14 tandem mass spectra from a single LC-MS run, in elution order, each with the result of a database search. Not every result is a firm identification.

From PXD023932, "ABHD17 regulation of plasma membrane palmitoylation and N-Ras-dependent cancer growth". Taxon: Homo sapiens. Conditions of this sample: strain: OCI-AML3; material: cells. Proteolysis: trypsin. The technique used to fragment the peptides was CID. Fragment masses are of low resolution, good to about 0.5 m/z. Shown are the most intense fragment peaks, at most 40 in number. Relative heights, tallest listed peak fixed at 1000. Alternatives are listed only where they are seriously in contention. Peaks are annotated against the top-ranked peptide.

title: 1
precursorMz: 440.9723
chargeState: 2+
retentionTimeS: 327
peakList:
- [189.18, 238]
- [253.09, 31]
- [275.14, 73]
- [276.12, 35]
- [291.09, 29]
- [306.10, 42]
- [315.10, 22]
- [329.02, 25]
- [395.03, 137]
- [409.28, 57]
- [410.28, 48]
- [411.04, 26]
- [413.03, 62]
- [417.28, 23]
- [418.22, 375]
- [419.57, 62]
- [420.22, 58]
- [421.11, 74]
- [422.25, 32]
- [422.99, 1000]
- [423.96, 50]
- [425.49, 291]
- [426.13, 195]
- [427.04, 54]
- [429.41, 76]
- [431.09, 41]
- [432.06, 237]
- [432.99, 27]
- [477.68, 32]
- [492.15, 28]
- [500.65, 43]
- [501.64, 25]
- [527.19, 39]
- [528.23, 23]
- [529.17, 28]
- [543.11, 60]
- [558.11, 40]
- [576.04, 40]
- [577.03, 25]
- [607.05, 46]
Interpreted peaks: nothing assigned
Shortlist: unidentified

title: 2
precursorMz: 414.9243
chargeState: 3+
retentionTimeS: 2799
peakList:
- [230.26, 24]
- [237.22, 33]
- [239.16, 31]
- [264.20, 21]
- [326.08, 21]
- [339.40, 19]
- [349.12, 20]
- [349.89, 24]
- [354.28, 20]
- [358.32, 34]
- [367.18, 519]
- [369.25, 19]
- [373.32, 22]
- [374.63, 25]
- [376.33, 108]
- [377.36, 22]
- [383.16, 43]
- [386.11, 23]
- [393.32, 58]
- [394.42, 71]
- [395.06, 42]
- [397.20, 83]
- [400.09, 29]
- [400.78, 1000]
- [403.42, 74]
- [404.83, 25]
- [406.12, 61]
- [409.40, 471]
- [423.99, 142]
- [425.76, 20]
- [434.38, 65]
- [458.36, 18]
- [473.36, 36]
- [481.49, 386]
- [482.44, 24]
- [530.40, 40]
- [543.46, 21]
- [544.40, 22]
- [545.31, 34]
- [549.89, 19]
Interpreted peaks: nothing assigned
Shortlist: not identified

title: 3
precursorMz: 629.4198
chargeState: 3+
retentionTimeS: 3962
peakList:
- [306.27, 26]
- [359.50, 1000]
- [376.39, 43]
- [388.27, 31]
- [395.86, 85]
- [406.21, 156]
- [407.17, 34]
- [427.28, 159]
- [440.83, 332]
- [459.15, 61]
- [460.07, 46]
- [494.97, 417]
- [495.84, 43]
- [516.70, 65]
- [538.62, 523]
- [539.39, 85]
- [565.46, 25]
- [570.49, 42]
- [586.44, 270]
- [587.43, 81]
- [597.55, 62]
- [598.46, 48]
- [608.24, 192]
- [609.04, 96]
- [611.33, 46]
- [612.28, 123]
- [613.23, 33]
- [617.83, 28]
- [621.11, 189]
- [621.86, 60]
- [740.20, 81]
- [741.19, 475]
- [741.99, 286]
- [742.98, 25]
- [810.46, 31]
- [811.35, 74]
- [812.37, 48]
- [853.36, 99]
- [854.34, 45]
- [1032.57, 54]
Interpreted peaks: nothing assigned
Shortlist: unidentified

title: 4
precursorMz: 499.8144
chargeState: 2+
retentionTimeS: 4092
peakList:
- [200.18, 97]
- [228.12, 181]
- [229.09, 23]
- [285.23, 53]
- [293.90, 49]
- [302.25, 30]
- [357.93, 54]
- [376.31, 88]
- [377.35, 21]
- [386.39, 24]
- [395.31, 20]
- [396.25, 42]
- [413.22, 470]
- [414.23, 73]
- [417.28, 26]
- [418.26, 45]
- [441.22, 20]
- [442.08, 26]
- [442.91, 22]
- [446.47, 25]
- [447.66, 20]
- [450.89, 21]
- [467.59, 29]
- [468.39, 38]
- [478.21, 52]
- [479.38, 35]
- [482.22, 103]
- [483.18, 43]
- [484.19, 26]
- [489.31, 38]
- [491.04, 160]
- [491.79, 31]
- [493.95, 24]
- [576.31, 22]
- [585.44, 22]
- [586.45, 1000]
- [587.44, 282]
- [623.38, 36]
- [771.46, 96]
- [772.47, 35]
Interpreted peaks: nothing assigned
Shortlist: no confident match

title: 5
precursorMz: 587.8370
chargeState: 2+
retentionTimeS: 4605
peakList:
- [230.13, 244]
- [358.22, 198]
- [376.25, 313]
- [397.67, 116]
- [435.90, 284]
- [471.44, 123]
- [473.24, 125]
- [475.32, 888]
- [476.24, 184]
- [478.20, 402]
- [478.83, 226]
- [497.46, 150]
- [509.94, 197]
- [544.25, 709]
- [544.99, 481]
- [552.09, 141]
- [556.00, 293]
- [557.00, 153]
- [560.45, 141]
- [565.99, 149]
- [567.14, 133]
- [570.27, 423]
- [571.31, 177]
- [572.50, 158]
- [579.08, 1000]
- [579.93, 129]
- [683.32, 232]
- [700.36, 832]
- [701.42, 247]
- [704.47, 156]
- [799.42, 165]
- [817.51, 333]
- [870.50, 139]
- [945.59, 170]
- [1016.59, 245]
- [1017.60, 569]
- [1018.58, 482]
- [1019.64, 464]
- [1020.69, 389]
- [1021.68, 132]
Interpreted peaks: 358.22 = b1, 471.44 = b2, 544.25 = a3, 579.08 = precursor-H2O 2+, 683.32 = b4-H2O, 704.47 = y6, 799.42 = y7-H2O, 817.51 = y7, 870.50 = b6-NH3
Shortlist: {"(tmt)-QLTEADLR": "45%", "something unlisted": "55%"}

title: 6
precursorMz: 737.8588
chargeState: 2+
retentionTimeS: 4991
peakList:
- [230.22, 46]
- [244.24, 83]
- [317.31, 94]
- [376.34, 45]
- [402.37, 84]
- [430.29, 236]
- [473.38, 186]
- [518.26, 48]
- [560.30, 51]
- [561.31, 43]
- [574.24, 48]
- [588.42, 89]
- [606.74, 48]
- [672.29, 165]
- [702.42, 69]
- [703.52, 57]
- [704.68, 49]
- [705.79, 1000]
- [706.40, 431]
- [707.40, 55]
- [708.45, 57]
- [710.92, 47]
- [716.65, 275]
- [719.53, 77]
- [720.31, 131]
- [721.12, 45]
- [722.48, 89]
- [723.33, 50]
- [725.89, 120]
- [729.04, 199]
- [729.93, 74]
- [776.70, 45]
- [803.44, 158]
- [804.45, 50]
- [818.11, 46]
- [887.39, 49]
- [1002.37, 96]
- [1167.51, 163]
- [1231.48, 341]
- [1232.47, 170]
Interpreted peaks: nothing assigned
Shortlist: not identified

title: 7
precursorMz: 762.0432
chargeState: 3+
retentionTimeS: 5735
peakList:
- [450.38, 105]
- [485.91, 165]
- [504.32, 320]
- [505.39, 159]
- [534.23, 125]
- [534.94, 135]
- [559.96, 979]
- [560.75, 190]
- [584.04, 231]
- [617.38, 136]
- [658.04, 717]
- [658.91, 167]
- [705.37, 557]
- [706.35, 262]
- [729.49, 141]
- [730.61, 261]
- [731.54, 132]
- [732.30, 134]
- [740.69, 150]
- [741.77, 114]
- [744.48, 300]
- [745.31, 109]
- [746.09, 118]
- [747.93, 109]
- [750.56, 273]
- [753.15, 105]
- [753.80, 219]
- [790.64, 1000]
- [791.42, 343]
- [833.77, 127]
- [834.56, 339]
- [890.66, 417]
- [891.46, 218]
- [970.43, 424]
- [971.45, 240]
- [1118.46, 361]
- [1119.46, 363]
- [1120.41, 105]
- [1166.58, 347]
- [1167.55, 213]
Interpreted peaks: 450.38 = b7 2+, 485.91 = b8 2+, 534.23 = b9 2+, 559.96 = y8 2+, 584.04 = b10 2+, 658.04 = y10 2+, 705.37 = b5, 706.35 = b5 13C, 790.64 = y13 2+, 970.43 = b8, 971.45 = b8 13C, 1118.46 = y8, 1166.58 = b10, 1167.55 = b10 13C
Shortlist: {"(tmt)-STGTEPPAPVPYQNYYDR": "90%"}

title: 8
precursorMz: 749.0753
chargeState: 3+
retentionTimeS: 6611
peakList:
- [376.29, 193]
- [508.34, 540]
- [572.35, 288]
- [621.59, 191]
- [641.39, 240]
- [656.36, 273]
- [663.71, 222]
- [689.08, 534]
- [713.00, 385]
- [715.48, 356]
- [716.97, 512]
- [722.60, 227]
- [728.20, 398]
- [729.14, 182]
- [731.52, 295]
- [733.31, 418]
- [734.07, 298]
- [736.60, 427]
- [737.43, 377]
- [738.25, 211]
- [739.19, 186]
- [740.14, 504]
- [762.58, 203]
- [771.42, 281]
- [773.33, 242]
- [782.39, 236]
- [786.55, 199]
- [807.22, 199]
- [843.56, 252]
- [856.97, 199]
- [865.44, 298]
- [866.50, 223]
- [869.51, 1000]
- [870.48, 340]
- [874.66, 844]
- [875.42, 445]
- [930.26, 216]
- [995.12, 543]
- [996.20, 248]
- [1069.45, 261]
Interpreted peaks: 508.34 = y4, 572.35 = b3, 641.39 = b10 2+ or a4, 689.08 = y12 2+, 736.60 = y6 or y13-H2O 2+, 865.44 = y7, 869.51 = b6 or b14 2+
Shortlist: {"(tmt)-TLQPSLPEEGVELDPHVR": "90%"}

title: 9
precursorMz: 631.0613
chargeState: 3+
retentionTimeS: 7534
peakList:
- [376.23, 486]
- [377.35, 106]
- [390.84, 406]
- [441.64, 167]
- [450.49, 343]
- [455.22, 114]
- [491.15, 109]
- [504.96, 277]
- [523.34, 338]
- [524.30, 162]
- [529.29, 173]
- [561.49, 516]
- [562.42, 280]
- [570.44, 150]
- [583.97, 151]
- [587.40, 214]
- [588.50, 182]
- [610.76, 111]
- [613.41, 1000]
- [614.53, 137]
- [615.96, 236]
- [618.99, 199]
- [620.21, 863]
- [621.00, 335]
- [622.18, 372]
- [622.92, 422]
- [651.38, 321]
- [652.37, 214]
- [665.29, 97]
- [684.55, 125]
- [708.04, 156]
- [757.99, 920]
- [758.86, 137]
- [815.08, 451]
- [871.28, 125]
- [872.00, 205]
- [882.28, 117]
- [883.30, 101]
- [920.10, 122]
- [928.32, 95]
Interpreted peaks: nothing assigned
Shortlist: unknown

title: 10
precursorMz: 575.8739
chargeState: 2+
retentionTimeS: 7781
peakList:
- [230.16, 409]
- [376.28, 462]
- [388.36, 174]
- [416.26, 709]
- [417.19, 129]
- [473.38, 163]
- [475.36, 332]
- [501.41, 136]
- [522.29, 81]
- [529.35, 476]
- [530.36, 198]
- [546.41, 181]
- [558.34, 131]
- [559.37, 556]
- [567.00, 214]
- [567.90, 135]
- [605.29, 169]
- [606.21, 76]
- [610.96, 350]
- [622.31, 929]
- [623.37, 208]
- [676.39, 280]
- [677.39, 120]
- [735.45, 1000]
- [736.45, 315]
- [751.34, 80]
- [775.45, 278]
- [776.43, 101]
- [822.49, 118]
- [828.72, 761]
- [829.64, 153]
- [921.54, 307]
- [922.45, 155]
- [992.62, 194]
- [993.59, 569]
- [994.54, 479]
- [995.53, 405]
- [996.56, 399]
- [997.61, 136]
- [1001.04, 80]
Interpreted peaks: nothing assigned
Shortlist: none found

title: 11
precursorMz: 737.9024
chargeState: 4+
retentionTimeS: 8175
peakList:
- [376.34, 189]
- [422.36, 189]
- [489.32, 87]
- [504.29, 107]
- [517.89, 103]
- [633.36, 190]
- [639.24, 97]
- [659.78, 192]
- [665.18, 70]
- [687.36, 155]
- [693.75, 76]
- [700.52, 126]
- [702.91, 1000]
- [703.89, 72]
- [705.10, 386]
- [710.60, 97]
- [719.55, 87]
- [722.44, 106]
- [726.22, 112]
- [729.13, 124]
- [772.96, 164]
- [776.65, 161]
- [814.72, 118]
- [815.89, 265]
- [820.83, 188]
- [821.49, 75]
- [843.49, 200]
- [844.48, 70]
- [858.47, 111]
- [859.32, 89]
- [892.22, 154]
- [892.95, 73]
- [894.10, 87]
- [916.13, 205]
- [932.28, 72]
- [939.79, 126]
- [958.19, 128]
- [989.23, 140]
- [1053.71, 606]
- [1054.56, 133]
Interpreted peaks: nothing assigned
Shortlist: unidentified

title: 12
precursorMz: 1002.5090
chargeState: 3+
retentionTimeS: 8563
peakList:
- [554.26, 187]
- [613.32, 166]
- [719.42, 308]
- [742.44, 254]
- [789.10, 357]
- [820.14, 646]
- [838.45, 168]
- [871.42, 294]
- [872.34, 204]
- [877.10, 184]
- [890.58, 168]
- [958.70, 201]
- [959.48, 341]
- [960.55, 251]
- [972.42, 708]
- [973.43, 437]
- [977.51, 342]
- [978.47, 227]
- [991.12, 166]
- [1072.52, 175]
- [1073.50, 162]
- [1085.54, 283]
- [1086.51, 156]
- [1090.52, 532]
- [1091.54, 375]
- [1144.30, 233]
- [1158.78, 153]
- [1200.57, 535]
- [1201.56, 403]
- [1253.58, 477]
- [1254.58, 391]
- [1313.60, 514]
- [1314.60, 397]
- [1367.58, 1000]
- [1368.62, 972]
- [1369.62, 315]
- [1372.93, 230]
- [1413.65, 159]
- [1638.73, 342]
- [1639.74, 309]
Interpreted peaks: nothing assigned
Shortlist: unassigned

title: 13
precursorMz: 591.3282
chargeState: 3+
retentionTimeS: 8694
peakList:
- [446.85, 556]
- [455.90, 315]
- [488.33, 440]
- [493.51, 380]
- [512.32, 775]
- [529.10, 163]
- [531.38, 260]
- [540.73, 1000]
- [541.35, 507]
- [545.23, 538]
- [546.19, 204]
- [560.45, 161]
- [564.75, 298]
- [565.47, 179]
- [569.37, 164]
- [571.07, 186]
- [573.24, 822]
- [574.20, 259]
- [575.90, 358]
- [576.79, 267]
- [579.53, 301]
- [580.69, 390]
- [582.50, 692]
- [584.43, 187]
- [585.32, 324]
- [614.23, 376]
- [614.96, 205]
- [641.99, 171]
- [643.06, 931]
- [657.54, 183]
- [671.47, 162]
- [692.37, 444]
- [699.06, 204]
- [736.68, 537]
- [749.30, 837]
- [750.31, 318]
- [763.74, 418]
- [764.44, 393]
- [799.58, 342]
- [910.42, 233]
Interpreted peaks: 488.33 = y5, 512.32 = b7 2+, 540.73 = b8 2+, 545.23 = y6, 546.19 = y6 13C, 585.32 = precursor-H2O 3+, 614.23 = b9 2+, 643.06 = b10 2+, 671.47 = b11 2+, 692.37 = y7, 749.30 = y8, 750.31 = y8 13C, 799.58 = b14 2+, 910.42 = b6
Shortlist: {"(tmt)-VYVATFLGFGGNAAR": "90%"}

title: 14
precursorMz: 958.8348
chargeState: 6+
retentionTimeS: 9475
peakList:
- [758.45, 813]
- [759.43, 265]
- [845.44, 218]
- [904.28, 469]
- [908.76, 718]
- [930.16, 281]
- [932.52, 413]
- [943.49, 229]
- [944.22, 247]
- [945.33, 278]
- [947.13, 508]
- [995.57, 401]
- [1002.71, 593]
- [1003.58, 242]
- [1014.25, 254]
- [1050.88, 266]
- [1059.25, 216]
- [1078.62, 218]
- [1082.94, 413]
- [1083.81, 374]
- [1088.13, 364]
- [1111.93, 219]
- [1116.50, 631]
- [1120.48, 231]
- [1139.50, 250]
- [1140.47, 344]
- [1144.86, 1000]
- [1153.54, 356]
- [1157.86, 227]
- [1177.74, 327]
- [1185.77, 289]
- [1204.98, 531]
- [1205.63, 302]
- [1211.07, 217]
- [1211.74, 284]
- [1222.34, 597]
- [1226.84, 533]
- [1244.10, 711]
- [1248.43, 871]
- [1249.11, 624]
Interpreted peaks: nothing assigned
Shortlist: unassigned